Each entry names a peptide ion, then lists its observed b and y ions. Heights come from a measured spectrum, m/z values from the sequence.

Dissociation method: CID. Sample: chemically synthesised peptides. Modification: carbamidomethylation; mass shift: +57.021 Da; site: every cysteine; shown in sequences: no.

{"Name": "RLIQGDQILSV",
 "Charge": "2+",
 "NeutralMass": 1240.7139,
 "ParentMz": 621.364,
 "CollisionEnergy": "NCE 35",
 "MZ": [205.118, 270.192, 318.202, 383.277, 406.225, 431.286, 462.767, 511.335, 519.309, 559.345, 562.825, 683.383, 731.393, 811.442, 859.452, 924.526, 1037.610, 1124.642],
 "RelativeIntensity": [17, 1, 10, 10, 2, 3, 29, 8, 69, 3, 100, 4, 2, 8, 9, 39, 59, 2],
 "label": ["y2", "b2", "y3", "b3", "b7^2", "y4", "b8^2", "b4", "b9^2", "y5", "b10^2", "b6", "y7", "b7", "y8", "b8", "b9", "b10"]}

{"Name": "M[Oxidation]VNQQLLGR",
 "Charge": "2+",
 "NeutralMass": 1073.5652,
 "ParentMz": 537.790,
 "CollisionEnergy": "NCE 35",
 "MZ": [175.119, 232.140, 247.111, 345.224, 361.154, 414.738, 458.309, 464.272, 489.213, 586.367, 617.271, 714.426, 730.355, 828.469, 843.439, 900.461, 927.537],
 "RelativeIntensity": [5, 68, 24, 54, 12, 7, 34, 1, 14, 27, 15, 30, 22, 100, 38, 4, 3],
 "label": ["y1", "y2", "b2", "y3", "b3", "y7^2", "y4", "y8^2", "b4", "y5", "b5", "y6", "b6", "y7", "b7", "b8", "y8"]}

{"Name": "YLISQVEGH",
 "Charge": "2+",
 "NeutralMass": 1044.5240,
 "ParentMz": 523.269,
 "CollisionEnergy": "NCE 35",
 "MZ": [213.098, 277.155, 342.141, 385.196, 390.239, 441.209, 477.271, 569.268, 605.329, 656.300, 704.398, 769.384, 833.440, 882.468],
 "RelativeIntensity": [3, 65, 8, 9, 16, 20, 4, 7, 6, 68, 4, 100, 4, 2],
 "label": ["y2", "b2", "y3", "y7^2", "b3", "y4", "b4", "y5", "b5", "y6", "b6", "y7", "b7", "y8"]}

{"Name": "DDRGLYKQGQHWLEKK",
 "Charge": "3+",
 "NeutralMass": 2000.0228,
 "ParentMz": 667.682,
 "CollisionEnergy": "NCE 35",
 "MZ": [222.596, 259.171, 275.208, 387.162, 404.250, 420.740, 424.717, 444.184, 488.746, 513.280, 517.334, 557.268, 577.309, 581.286, 641.357, 649.815, 703.414, 720.331, 722.888, 742.855, 779.430, 799.397, 807.941, 840.473, 848.426, 863.918, 885.992, 927.966, 943.505, 976.485, 1025.553, 1033.506, 1161.565],
 "RelativeIntensity": [1, 1, 8, 2, 2, 1, 1, 2, 3, 4, 5, 7, 3, 4, 12, 11, 8, 12, 2, 10, 1, 25, 8, 7, 14, 100, 2, 74, 1, 3, 7, 2, 2],
 "label": ["b4^2", "y4^2", "y2", "b3", "y3", "y6^2", "b7^2", "b4", "b8^2", "y8^2", "y4", "b5", "y9^2", "b10^2", "y10^2", "b11^2", "y5", "b6", "y11^2", "b12^2", "y12^2", "b13^2", "y13^2", "y6", "b7", "b14^2", "y14^2", "b15^2", "y15^2", "b8", "y8", "b9", "b10"]}

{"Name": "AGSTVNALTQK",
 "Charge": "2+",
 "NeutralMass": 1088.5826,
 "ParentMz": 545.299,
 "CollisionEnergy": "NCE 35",
 "MZ": [216.098, 275.171, 280.674, 317.146, 376.219, 387.229, 416.214, 437.753, 481.269, 489.303, 509.780, 530.257, 560.340, 601.294, 674.383, 714.378, 773.452, 815.426, 874.499, 943.484, 961.531],
 "RelativeIntensity": [3, 4, 3, 3, 69, 2, 22, 3, 30, 28, 5, 6, 23, 6, 100, 24, 30, 6, 14, 8, 5],
 "label": ["b3", "y2", "y5^2", "b4", "y3", "y7^2", "b5", "y8^2", "y9^2", "y4", "y10^2", "b6", "y5", "b7", "y6", "b8", "y7", "b9", "y8", "b10", "y9"]}

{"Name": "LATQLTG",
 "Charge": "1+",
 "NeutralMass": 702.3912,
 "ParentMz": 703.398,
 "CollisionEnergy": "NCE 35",
 "MZ": [286.176, 414.235, 418.230, 519.277, 527.319, 590.314, 628.366],
 "RelativeIntensity": [2, 24, 5, 15, 100, 2, 86],
 "label": ["b3", "b4", "y4", "y5", "b5", "y6", "b6"]}

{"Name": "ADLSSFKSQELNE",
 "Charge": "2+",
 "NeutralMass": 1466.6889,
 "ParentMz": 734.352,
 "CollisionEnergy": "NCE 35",
 "MZ": [262.103, 300.155, 375.187, 387.187, 474.219, 504.230, 541.262, 547.262, 584.778, 603.804, 621.288, 632.289, 641.320, 660.825, 698.833, 719.321, 749.383, 836.415, 847.416, 964.473, 994.484, 1081.516, 1093.516, 1168.548, 1206.600, 1320.643],
 "RelativeIntensity": [24, 6, 12, 12, 9, 21, 3, 12, 12, 39, 27, 18, 24, 97, 24, 24, 15, 9, 30, 30, 21, 18, 48, 15, 100, 6],
 "label": ["y2", "b3", "y3", "b4", "b5", "y4", "y9^2", "b10^2", "y10^2", "b11^2", "b6", "y5", "y11^2", "b12^2", "y12^2", "y6", "b7", "b8", "y7", "b9", "y8", "y9", "b10", "y10", "b11", "b12"]}

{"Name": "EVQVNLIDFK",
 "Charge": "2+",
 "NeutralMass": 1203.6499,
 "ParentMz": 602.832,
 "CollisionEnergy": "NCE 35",
 "MZ": [229.118, 294.181, 357.177, 409.208, 456.245, 488.777, 522.292, 538.311, 570.288, 635.376, 683.372, 749.419, 796.456, 848.488, 911.483, 976.546, 1058.552],
 "RelativeIntensity": [4, 22, 7, 76, 6, 29, 41, 1, 3, 29, 8, 100, 15, 45, 6, 28, 3],
 "label": ["b2", "y2", "b3", "y3", "b4", "y8^2", "y4", "y9^2", "b5", "y5", "b6", "y6", "b7", "y7", "b8", "y8", "b9"]}

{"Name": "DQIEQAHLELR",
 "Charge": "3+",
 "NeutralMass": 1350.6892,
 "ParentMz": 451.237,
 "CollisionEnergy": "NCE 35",
 "MZ": [209.126, 244.093, 288.203, 334.198, 357.177, 369.716, 433.746, 498.267, 554.809],
 "RelativeIntensity": [2, 17, 2, 1, 4, 2, 5, 24, 100],
 "label": ["y3^2", "b2", "y2", "y5^2", "b3", "y6^2", "y7^2", "y8^2", "y9^2"]}